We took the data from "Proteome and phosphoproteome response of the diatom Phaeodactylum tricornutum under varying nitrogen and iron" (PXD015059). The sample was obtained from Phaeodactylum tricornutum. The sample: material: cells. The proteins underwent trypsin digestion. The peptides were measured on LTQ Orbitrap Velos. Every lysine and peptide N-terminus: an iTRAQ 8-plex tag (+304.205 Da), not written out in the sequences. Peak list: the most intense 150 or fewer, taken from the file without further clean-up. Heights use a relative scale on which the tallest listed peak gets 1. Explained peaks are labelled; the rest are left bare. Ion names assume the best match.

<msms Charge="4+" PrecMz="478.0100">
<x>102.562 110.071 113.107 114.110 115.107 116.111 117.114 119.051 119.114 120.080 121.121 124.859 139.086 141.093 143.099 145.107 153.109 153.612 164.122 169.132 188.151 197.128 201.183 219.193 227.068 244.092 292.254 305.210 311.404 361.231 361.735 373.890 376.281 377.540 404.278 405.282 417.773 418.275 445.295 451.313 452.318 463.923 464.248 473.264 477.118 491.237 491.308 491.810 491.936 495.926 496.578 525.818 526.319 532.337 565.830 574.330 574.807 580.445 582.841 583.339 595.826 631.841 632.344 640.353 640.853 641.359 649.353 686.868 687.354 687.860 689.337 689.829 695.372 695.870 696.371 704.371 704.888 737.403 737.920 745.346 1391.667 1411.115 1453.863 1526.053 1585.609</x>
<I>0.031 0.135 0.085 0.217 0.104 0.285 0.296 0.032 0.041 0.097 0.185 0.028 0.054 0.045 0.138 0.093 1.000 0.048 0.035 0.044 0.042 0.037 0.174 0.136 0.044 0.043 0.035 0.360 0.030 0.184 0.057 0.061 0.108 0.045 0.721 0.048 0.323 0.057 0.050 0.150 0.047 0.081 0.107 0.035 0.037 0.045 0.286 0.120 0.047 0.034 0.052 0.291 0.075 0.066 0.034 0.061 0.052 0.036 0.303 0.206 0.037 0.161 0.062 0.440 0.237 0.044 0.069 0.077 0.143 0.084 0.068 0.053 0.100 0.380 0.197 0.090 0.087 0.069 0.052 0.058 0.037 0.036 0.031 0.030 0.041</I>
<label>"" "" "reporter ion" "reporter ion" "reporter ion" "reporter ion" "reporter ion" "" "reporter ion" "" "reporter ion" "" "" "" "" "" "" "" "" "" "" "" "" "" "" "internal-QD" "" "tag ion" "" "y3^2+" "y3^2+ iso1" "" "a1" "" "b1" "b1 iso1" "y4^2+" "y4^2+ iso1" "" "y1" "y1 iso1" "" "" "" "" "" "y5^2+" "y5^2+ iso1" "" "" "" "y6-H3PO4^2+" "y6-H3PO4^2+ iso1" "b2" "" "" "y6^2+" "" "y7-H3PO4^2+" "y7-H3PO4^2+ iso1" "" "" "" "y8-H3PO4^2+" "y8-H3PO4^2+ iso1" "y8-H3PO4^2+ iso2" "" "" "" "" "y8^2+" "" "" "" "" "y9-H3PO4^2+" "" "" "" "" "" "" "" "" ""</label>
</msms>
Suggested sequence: VQDNS(ph)FLNRK (99%)
Modifications: phosphorylation on S5
Theoretical neutral mass: 1908.0080 Da
Protein: Uncharacterized protein (PTTT1_LOCUS25443, A0A8J9X7A8)
Protein's organism: Phaeodactylum tricornutum
Residues the ladder does not order: D3-N4, N8-R9